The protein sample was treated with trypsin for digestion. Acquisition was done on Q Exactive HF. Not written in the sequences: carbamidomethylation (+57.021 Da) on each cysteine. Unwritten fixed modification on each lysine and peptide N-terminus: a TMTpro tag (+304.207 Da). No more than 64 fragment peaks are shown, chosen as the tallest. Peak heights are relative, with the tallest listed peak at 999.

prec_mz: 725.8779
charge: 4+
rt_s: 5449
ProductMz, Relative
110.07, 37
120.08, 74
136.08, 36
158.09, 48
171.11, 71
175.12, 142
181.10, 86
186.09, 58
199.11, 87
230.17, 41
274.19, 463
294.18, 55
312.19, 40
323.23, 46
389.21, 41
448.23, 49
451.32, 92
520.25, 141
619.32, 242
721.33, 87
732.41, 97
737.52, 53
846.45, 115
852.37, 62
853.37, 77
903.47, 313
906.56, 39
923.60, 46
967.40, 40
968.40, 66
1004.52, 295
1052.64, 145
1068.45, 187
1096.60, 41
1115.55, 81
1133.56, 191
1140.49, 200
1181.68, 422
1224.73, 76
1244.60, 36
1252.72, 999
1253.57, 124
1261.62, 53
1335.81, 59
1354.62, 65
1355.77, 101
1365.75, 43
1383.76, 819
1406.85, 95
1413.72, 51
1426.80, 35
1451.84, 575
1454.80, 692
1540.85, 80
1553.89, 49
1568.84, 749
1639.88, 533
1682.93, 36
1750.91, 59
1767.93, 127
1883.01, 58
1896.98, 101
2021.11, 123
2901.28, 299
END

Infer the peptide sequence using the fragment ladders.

The precursor m/z of 725.8779 at charge 4+ translates to a neutral mass of 2899.482 Da.

Starting from water plus a proton (19.018), the y series reads from the C-terminus:
y1 175.12: +156.10 = R
y2 274.19: +99.07 = V
y3 389.21: +115.02 = D
y4 520.25: +131.04 = M
y5 619.32: +99.07 = V
y6 732.41: +113.09 = L/I
y7 846.45: +114.04 = N
y8 903.47: +57.02 = G
y9 1004.52: +101.05 = T
y10 1133.56: +129.04 = E
y11 1261.62: +128.06 = Q
From the end of the y ladder to the whole peptide (MH+): 1638.87 = an open gap

b series, reading in from the N-terminus, initial value a proton (1.007):
b1 737.52: +736.51 = K(+304.21) with the terminal +304.21
b2 923.60: +186.08 = W
b3 1052.64: +129.04 = E
b4 1181.68: +129.04 = E
b5 1252.72: +71.04 = A
b6 1383.76: +131.04 = M
b7 1454.80: +71.04 = A
b8 1568.84: +114.04 = N
b9 1639.88: +71.04 = A
b10 1767.93: +128.05 = Q
b11 1896.98: +129.05 = E

Peptide match KWEEAMANAQETGNLVMDVR; calc. mass 2899.482 Da. The masses do not tell L from I, so that choice is not read from the ladders.

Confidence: firm
Fragment matches: y1 (175.12) | y2 (274.19) | y3 (389.21) | y4 (520.25) | y5 (619.32) | y6 (732.41) | y7 (846.45) | y8 (903.47) | y9 (1004.52) | y10 (1133.56) | y11 (1261.62) | b1 (737.52) | b2 (923.60) | b3 (1052.64) | b4 (1181.68) | b5 (1252.72) | b6 (1383.76) | b7 (1454.80) | b8 (1568.84) | b9 (1639.88) | b10 (1767.93) | b11 (1896.98) | y1-NH3 (158.09) | y10-H2O (1115.55) | y11-NH3 (1244.60) | b6-H2O (1365.75) | b10-NH3 (1750.91) | a5 (1224.73) | a6 (1355.77) | a7 (1426.80) | a8 (1540.85) | int AN (186.09)